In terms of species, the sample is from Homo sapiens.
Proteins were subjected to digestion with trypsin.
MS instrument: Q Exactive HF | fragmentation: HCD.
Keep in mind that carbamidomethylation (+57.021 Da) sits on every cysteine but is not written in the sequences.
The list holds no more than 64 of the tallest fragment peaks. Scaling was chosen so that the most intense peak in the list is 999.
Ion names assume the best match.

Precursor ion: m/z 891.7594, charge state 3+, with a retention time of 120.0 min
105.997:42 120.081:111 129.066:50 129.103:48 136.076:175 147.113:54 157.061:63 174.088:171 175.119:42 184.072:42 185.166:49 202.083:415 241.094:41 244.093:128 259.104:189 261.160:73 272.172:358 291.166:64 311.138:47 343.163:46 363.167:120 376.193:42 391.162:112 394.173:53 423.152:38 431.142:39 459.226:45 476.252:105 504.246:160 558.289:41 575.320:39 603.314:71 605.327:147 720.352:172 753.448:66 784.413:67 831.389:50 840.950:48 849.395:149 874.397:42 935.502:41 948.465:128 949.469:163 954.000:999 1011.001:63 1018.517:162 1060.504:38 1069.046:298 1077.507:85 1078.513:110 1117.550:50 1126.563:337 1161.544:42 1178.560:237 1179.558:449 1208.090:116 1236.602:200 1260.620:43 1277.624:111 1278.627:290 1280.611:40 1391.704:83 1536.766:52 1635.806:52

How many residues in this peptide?
Residue count: 23.

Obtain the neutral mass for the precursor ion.
The calculation (m/z − 1.00728) × 3 returns 2672.256 Da.

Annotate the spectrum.
y1: 175.119
y2: 272.172
y13^2: 784.413
y14^2: 840.950
y16^2: 954.000
y17^2: 1018.517
y18^2: 1069.046
y19^2: 1126.563
y20^2: 1208.090
y21^2: 1236.602
b2: 202.083
b3: 259.104
y19-H2O^2: 1117.550
b2-H2O: 184.072
b3-H2O: 241.094
a2: 174.088
internal-NID: 343.163
internal-SGYD: 423.152
Y immonium: 136.076

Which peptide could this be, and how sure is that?
  NSGYDTEPEIIEETNIDRVPEPR (confident)

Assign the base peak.
It is y16^2 at m/z 954.000: the last 16 residues (PEIIEETNIDRVPEPR), charge 2+.

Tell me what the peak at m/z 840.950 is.
The ion y14^2 gives the peak at m/z 840.950; it corresponds to the last 14 residues (IIEETNIDRVPEPR), charge 2+.

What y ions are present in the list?
y1, y2, y13, y14, y16, y17, y18, y19, y20 and y21.

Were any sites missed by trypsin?
1: after R18.